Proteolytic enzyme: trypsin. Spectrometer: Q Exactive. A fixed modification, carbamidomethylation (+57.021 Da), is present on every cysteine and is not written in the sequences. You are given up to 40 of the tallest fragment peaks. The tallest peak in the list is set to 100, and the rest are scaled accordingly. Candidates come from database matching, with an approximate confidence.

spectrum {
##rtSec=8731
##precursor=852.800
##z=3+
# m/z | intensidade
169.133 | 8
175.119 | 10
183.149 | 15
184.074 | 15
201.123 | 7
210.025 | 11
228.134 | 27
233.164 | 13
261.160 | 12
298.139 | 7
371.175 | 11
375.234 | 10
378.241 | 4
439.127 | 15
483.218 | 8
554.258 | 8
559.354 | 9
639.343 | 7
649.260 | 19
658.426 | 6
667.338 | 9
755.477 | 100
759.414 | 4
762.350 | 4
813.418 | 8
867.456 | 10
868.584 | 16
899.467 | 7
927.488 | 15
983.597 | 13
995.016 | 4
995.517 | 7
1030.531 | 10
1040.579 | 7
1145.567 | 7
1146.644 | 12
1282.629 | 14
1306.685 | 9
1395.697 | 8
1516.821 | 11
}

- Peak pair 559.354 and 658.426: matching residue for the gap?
  Difference 99.072, in line with valine (V) (residue mass 99.068).

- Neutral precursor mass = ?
  2555.378 Da = 3 × (m/z − 1.00728).

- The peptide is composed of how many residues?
  23 residues long.

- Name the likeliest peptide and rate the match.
  FLLPAEGQALPLCYDIPVALSLR
Estimated confidence: almost certain, 99%

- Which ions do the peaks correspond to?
  755.477 = y7, 649.260 = int. PLCYD, 927.488 = b9, 439.127 = int. CYD, 983.597 = y9, 233.164 = a2, 1146.644 = y10, 261.160 = b2, 371.175 = int. PLC, 1516.821 = y13, 175.119 = y1, 375.234 = y3, 1306.685 = y11, 559.354 = y5, 554.258 = int. PAEGQA, 483.218 = int. PAEGQ, 201.123 = int. LS, 298.139 = int. PAE, 1040.579 = b10, 658.426 = y6, 762.350 = int. PLCYDI, 378.241 = y7^2+

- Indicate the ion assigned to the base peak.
  m/z 755.477 is identified as y7, representing the last 7 residues (PVALSLR), charge 1+.